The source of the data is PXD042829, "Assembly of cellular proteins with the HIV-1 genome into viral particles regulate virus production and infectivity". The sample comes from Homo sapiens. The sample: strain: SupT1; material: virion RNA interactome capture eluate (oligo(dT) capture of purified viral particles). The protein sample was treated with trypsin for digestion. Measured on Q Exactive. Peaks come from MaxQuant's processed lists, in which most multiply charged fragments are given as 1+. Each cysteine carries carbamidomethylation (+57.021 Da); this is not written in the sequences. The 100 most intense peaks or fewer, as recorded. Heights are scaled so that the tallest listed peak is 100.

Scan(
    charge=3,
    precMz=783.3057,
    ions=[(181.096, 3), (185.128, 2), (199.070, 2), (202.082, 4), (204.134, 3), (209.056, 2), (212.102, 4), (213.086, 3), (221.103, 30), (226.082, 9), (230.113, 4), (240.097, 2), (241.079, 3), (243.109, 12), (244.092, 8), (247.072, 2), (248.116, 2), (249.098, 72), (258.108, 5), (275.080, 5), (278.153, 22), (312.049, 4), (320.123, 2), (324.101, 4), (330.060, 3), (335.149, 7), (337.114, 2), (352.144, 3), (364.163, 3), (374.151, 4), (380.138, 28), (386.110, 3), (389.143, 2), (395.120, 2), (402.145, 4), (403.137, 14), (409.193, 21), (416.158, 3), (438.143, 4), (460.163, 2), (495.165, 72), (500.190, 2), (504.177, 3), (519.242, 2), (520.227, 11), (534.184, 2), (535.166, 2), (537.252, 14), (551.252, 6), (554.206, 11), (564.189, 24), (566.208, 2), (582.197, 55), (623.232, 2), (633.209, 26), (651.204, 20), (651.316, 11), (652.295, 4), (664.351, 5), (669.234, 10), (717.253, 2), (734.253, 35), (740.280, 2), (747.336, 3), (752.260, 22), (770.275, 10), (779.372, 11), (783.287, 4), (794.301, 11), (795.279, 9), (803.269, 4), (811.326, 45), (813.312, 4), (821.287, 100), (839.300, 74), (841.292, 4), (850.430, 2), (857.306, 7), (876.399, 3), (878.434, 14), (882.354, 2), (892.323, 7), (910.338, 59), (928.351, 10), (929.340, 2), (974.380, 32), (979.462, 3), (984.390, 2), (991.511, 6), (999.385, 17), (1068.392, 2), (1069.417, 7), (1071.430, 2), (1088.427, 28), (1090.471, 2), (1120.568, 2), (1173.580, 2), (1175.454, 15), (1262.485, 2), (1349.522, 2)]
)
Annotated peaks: 839.300 b8-H2O; 249.098 b2; 495.165 b4; 910.338 b9-H2O; 582.197 b5; 811.326 y6; 974.380 y7; 221.103 a2; 1088.427 y8; 380.138 b3; 564.189 b5-H2O; 752.260 b7-H2O; 278.153 y2; 409.193 y3; 999.385 b10; 1175.454 y9; 537.252 y4; 403.137 internal CNQ; 243.109 internal NQ; 520.227 y4-NH3; 554.206 a5; 794.301 y6-NH3; 928.351 b9; 770.275 b7; 669.234 b6; 857.306 b8; 275.080 internal CN; 212.102 internal SAA-H2O; 230.113 internal SAA; 324.101 internal YC; 374.151 internal NQM; 438.143 internal NYC; 202.082 internal SN; 352.144 a3; 1068.392 b11-H2O; 519.242 y4-H2O; 1262.485 y10; 500.190 b10²⁺; 623.232 y10-NH3²⁺; 1349.522 y11; 247.072 internal MD
Top candidate: [Gln->pyro-Glu]-QHMDSSTSAASSSNYCNQMMK [firm]
Intensity explained: 66%; Organism: Bos taurus; Observed mass: 2346.895 Da